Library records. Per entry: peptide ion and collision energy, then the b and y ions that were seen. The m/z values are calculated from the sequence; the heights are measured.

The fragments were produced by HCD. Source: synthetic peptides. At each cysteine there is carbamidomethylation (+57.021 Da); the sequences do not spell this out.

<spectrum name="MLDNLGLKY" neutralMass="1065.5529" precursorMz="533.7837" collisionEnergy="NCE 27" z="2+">
<productMz>182.081 245.132 310.176 360.159 423.260 443.247 468.263 474.202 480.282 587.286 593.366 644.307 707.409 757.391 822.436 885.486 935.520</productMz>
<i>21.0 43.0 38.0 11.0 6.0 1.0 6.0 7.0 31.0 7.0 9.0 4.0 15.0 5.0 100.0 2.0 45.0</i>
<annotation>"y1" "b2" "y2" "b3" "y3" "b8 2+" "y8 2+" "b4" "y4" "b5" "y5" "b6" "y6" "b7" "y7" "b8" "y8"</annotation>
</spectrum>

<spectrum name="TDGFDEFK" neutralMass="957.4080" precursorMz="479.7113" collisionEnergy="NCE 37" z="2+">
<productMz>147.113 217.082 274.103 294.181 421.172 423.224 536.199 538.251 685.319 742.341 857.368</productMz>
<i>44.0 58.0 9.0 100.0 11.0 21.0 3.0 36.0 13.0 55.0 23.0</i>
<annotation>"y1" "b2" "b3" "y2" "b4" "y3" "b5" "y4" "y5" "y6" "y7"</annotation>
</spectrum>

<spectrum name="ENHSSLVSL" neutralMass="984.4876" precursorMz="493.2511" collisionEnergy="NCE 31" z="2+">
<productMz>110.071 132.102 219.134 381.152 468.184 555.216 668.300 767.368 854.400</productMz>
<i>9.0 57.0 100.0 16.0 13.0 22.0 45.0 25.0 4.0</i>
<annotation>"immonium H" "y1" "y2" "b3" "b4" "b5" "b6" "b7" "b8"</annotation>
</spectrum>

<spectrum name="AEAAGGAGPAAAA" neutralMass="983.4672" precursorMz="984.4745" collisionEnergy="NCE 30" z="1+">
<productMz>161.092 201.087 232.129 272.124 303.166 343.161 400.219 457.241 528.241 585.263 642.321 682.315 713.358 753.353 784.395 824.390 895.427</productMz>
<i>2.0 8.0 10.0 23.0 3.0 11.0 100.0 74.0 41.0 42.0 14.0 24.0 7.0 52.0 3.0 44.0 18.0</i>
<annotation>"y2" "b2" "y3" "b3" "y4" "b4" "y5" "y6" "b7" "b8" "y9" "b9" "y10" "b10" "y11" "b11" "b12"</annotation>
</spectrum>

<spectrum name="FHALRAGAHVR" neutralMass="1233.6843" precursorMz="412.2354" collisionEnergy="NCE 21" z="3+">
<productMz>285.135 440.267 475.786 544.315</productMz>
<i>22.6 6.5 100.0 9.7</i>
<annotation>"b2" "y8 2+" "y9 2+" "y10 2+"</annotation>
</spectrum>

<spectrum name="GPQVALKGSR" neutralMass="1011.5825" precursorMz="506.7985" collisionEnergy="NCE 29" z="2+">
<productMz>155.081 175.119 262.151 283.140 319.172 365.732 382.208 429.761 447.267 453.246 478.288 560.352 566.330 631.389 730.457 858.516</productMz>
<i>13.8 5.2 1.7 34.5 22.4 5.2 15.5 6.9 27.6 12.1 24.1 37.9 8.6 100.0 63.8 29.3</i>
<annotation>"b2" "y1" "y2" "b3" "y3" "y7 2+" "b4" "y8 2+" "y4" "b5" "y9 2+" "y5" "b6" "y6" "y7" "y8"</annotation>
</spectrum>

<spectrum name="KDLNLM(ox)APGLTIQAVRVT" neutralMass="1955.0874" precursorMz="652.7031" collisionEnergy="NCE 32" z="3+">
<productMz>120.066 219.134 244.129 337.203 357.213 366.191 375.235 393.745 401.710 450.236 471.256 474.303 478.747 535.289 545.341 577.848 584.340 585.813 613.367 673.399 731.376 786.483 802.413 869.488 887.531 956.487 1057.636 1069.571 1154.689 1170.619 1283.703</productMz>
<i>3.0 4.0 4.0 2.0 4.0 6.0 14.0 4.0 4.0 3.0 3.0 25.0 4.0 1.0 55.0 5.0 13.0 11.0 2.0 100.0 10.0 23.0 26.0 6.0 17.0 15.0 3.0 9.0 4.0 9.0 1.0</i>
<annotation>"y1" "y2" "b2" "y6 2+" "b3" "b6 2+" "y3" "y7 2+" "b7 2+" "b8 2+" "b4" "y4" "b9 2+" "b10 2+" "y5" "y11 2+" "b5" "b11 2+" "y12 2+" "y6" "b6" "y7" "b7" "b16 2+" "y8" "b9" "y10" "b10" "y11" "b11" "b12"</annotation>
</spectrum>

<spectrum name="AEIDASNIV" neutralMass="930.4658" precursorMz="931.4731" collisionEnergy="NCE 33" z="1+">
<productMz>201.087 314.171 429.198 500.235 587.267 701.310 814.394</productMz>
<i>100.0 28.0 39.0 27.0 13.0 20.0 17.0</i>
<annotation>"b2" "b3" "b4" "b5" "b6" "b7" "b8"</annotation>
</spectrum>

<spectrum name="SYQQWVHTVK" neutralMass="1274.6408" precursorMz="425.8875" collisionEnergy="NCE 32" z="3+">
<productMz>147.113 242.648 246.181 251.103 292.182 347.229 379.161 385.221 449.251 484.288 513.280 583.356 769.436 897.494</productMz>
<i>79.0 10.0 29.0 28.0 9.0 61.0 4.0 15.0 6.0 100.0 4.0 53.0 55.0 11.0</i>
<annotation>"y1" "y4 2+" "y2" "b2" "y5 2+" "y3" "b3" "y6 2+" "y7 2+" "y4" "y8 2+" "y5" "y6" "y7"</annotation>
</spectrum>

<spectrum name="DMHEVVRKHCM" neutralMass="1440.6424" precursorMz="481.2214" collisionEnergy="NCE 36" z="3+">
<productMz>150.058 247.075 310.089 366.176 384.134 415.710 447.148 465.244 498.258 513.176 529.765 566.788 598.295 612.245 646.803 663.815 830.412 929.481 995.509 1058.523</productMz>
<i>24.0 4.0 39.0 7.0 7.0 2.0 13.0 16.0 7.0 4.0 46.0 6.0 100.0 2.0 4.0 11.0 4.0 8.0 3.0 8.0</i>
<annotation>"y1" "b2" "y2" "y5 2+" "b3" "y6 2+" "y3" "y7 2+" "b8 2+" "b4" "y8 2+" "b9 2+" "y9 2+" "b5" "b10 2+" "y10 2+" "y6" "y7" "b8" "y8"</annotation>
</spectrum>

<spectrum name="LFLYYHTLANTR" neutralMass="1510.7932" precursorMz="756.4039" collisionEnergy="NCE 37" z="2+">
<productMz>175.119 261.160 276.167 374.244 390.210 406.722 461.247 488.254 537.307 569.786 574.331 626.328 675.378 699.862 812.437 837.429 975.501 1138.564 1251.648 1398.716</productMz>
<i>10.0 100.0 4.0 22.0 4.0 15.0 13.0 4.0 2.0 5.0 23.0 2.0 56.0 2.0 59.0 1.0 50.0 36.0 19.0 2.0</i>
<annotation>"y1" "b2" "y2" "b3" "y3" "y7 2+" "y4" "y8 2+" "b4" "y9 2+" "y5" "y10 2+" "y6" "y11 2+" "y7" "b6" "y8" "y9" "y10" "y11"</annotation>
</spectrum>

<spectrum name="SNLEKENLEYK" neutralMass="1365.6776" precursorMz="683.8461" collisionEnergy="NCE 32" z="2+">
<productMz>147.113 202.082 310.176 315.166 408.198 439.219 444.209 462.245 464.740 526.767 552.303 572.304 583.309 640.330 666.346 701.346 795.388 815.389 923.483 928.473 1052.526 1057.516 1165.610 1220.579</productMz>
<i>34.0 100.0 77.0 29.0 1.0 12.0 9.0 8.0 1.0 4.0 8.0 3.0 22.0 10.0 19.0 8.0 34.0 9.0 38.0 9.0 35.0 12.0 14.0 3.0</i>
<annotation>"y1" "b2" "y2" "b3" "b7 2+" "y3" "b4" "y7 2+" "b8 2+" "y8 2+" "y4" "b5" "y9 2+" "y10 2+" "y5" "b6" "y6" "b7" "y7" "b8" "y8" "b9" "y9" "b10"</annotation>
</spectrum>

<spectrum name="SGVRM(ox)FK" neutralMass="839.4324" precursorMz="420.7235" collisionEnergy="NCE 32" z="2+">
<productMz>145.061 147.113 200.619 244.129 274.136 294.181 348.697 377.207 400.230 441.217 547.266 597.318 694.334 696.386 753.408</productMz>
<i>37.7 100.0 2.0 7.1 7.1 25.5 12.2 43.9 60.2 9.2 40.8 19.4 31.6 11.2 8.2</i>
<annotation>"b2" "y1" "b4 2+" "b3" "b5 2+" "y2" "y5 2+" "y6 2+" "b4" "y3" "b5" "y4" "b6" "y5" "y6"</annotation>
</spectrum>

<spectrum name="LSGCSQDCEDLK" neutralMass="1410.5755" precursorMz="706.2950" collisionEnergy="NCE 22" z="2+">
<productMz>147.113 201.123 258.145 260.197 375.224 418.175 504.266 505.208 577.726 606.237 633.266 649.753 664.297 748.293 779.324 907.383 994.415 1037.366 1152.393 1154.445 1211.467 1265.477 1298.499</productMz>
<i>19.0 24.0 2.0 37.0 11.0 25.0 8.0 5.0 14.0 100.0 13.0 77.0 21.0 12.0 40.0 20.0 60.0 5.0 30.0 7.0 37.0 15.0 11.0</i>
<annotation>"y1" "b2" "b3" "y2" "y3" "b4" "y4" "b5" "y9 2+" "y10 2+" "b6" "y11 2+" "y5" "b7" "y6" "y7" "y8" "b9" "b10" "y9" "y10" "b11" "y11"</annotation>
</spectrum>